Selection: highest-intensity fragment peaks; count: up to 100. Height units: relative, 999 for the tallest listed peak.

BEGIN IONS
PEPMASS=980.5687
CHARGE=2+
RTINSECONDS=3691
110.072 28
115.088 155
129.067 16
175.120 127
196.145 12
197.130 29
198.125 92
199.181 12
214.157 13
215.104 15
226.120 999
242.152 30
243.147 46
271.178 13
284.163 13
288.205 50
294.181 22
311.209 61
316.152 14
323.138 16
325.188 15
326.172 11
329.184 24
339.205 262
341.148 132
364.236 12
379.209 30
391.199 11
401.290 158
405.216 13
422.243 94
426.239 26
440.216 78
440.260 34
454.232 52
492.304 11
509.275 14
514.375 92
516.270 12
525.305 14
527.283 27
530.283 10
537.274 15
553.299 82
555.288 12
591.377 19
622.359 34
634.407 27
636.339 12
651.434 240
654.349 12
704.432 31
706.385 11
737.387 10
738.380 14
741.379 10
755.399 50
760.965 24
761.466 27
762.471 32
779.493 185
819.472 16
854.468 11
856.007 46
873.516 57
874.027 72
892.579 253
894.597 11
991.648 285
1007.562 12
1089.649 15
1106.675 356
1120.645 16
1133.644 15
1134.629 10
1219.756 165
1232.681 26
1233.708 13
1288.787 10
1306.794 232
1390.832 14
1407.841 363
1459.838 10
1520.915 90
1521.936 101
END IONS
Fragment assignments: y1 +R (175.120), y2 +I (288.205), y3 +L (401.290), y4 +I (514.375), y5 +H (651.434), y6 +Q (779.493), y7 +L (892.579), y8 +V (991.648), y9 +D (1106.675), y10 +L (1219.756), y11 +S (1306.794), y12 +T (1407.841), y13 +I (1520.915), y13 2+ (760.965), y15 2+ +PQ (873.516), b2 +VD (215.104), b4 +PQ (440.216), b5 +I (553.299), b6 +T (654.349), b7 +S (741.379), b8 +L (854.468), y2-NH3 (271.178), y5-NH3 (634.407), y6-NH3 (762.471), y9-NH3 (1089.649), y11-H2O (1288.787), b6-H2O (636.339), a3 (284.163), a5 (525.305), int PQ-CO (198.125), int QI-CO (214.157), int PQ (226.120), int QI (242.152), int SLD (316.152), int PQI (339.205), int DPQ (341.148), int HIL (364.236), int LQH (379.209), int DPQI (454.232), int PQITS (527.283), immonium H (110.072), y13 2+ isotope (761.466)
Potential peptides:
1. VDPQITSLDVLQHILIR | 99%
Formula: C88H150N24O26
Theoretical neutral mass: 1959.1153 Da
Protein: TBC1 domain family member 25 (TBC1D25, Q3MII6)
Position in protein: 56-72
Species: Homo sapiens
Measured neutral mass: 1959.123 Da

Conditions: This one is from Homo sapiens. Peptides were fragmented with HCD.